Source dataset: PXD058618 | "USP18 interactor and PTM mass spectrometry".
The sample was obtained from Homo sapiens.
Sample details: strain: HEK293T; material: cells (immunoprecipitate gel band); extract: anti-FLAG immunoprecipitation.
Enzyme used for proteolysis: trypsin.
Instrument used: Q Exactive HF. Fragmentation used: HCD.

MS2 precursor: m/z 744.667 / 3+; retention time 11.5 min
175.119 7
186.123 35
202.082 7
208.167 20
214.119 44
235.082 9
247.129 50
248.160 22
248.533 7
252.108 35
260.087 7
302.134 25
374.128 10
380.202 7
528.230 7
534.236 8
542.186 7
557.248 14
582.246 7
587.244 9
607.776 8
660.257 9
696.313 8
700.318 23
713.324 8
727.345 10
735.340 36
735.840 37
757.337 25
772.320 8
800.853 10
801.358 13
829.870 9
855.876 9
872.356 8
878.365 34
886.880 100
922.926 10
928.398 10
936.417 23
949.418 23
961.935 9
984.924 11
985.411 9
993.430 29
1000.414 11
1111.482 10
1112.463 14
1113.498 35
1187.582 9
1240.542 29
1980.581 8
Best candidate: NHKEEM(+15.99)SQLTGQNSGDVNVE - 0.99
Share of listed intensity explained: 59% | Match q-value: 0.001 | Source protein: Keratin, type I cytoskeletal 9 (KRT9, P35527) | Protein's organism: Homo sapiens | Order not fixed by the main ion series: N1-H2, E4-S7, G11-Q12, G15-D16, V19-E20
What each peak is:
186.12: internal VN-CO
202.08: internal NS
214.12: internal VN
235.08: b2-NH3
247.13: y2
252.11: b2
260.09: internal SGD
374.13: internal NSGD
380.20: b3
557.25: b9++
607.78: b10++
700.32: b12++
757.34: b13++
800.85: b14++
801.36: b14++ isotope
872.36: b7
878.37: b16-NH3++
886.88: b16++
936.42: b17++
984.92: b18-NH3++
993.43: b18++
1000.41: b8
1113.50: b9